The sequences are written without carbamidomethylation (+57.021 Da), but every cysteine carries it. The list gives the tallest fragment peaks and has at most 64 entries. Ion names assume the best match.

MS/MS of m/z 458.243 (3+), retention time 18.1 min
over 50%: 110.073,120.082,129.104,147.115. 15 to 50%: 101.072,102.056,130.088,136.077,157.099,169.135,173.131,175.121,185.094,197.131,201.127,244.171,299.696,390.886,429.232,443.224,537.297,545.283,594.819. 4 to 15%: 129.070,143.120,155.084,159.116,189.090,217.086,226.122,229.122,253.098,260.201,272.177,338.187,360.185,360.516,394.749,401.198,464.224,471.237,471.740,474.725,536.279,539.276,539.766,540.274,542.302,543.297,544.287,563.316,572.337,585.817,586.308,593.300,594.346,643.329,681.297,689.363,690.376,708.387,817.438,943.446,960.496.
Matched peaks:
y1 +K: 147.115
y8: 960.496
y9^2 +E: 545.283
y10^2 +V: 594.819
y11^2 +P: 643.329
y11^3: 429.232
b2 +SP: 185.094
y1-H2O: 129.104
y1-NH3: 130.088
y9-H2O^2: 536.279
y10-H2O^2: 585.817
y10-NH3^2: 586.308
a2: 157.099
immonium E: 102.056
Potential peptides:
* SPVEDNEKDLVK (prob. 85%)
* none of these (prob. 15%)
Theoretical neutral mass: 1371.6882 Da
Share of listed intensity explained: 33%
Bond coverage: 5 of 11
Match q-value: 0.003
From protein: 26S proteasome non-ATPase regulatory subunit 4 (PSMD4, P55036)
Species: Homo sapiens
Precursor neutral mass: 1371.707 Da

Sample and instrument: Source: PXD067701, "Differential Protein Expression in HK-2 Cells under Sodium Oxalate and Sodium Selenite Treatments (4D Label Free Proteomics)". The sample is from Homo sapiens. The sample: strain: HK-2; material: cells; treatment: sodium oxalate. The protein sample was treated with trypsin for digestion. The measurements used Q Exactive as the mass spectrometer and HCD for fragmentation.